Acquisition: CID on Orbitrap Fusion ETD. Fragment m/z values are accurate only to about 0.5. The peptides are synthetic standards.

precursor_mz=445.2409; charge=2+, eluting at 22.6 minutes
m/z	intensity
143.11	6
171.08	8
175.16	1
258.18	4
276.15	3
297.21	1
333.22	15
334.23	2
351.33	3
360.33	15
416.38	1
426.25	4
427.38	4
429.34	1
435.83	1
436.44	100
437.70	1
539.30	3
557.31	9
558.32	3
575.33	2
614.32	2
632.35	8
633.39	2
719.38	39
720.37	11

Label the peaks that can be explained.
436.44 -> p-H2O(2+), 719.38 -> y7, 360.33 -> y7(2+), 333.22 -> y3, 720.37 -> y7 M+1, 557.31 -> b6, 632.35 -> y6, 171.08 -> b2, 143.11 -> a2, 426.25 -> b5-H2O, 351.33 -> y7-H2O(2+), 276.15 -> y2, 539.30 -> b6-H2O, 575.33 -> y5, 633.39 -> y6 M+1, 175.16 -> y1, 297.21 -> b4-H2O

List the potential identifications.
GLSGELGTR - confident, 99%